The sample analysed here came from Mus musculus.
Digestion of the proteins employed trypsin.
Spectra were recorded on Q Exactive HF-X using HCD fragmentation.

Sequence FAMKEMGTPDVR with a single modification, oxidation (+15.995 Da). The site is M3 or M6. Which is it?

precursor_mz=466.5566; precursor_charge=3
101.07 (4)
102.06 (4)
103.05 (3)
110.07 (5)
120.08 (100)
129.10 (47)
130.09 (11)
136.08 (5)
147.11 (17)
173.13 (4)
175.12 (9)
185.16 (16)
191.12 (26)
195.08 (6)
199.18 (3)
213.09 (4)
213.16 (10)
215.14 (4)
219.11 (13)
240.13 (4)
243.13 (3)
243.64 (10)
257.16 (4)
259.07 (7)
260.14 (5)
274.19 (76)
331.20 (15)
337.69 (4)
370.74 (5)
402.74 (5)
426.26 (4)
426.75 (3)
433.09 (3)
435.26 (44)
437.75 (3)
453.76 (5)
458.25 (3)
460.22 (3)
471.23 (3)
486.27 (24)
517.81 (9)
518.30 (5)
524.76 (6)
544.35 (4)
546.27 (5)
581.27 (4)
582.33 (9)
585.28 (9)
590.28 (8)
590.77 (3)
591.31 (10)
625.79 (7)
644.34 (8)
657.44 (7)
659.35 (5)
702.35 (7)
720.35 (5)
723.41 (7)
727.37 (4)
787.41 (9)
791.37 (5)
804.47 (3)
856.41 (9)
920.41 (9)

The modification must be on M6, not on M3, to fit y9++ at 524.76, y7 at 791.37 and y8 at 920.41. The modification lies on M6, hence FAMKEM(ox)GTPDVR.

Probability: 99%
Fragment annotation: 120.08 immonium F | 274.19 y2 | 191.12 a2 | 486.27 y4 | 219.11 b2 | 243.64 y4++ | 920.41 y8 | 175.12 y1 | 856.41 y8-CH4SO | 644.34 y6 | 590.28 y10++ | 625.79 y11++ | 524.76 y9++ | 260.14 internal-MK | 791.37 y7 | 727.37 y7-CH4SO | 581.27 y10-H2O++ | 213.09 internal-PD | 102.06 immonium E | 257.16 y2-NH3 | 460.22 internal-AMKE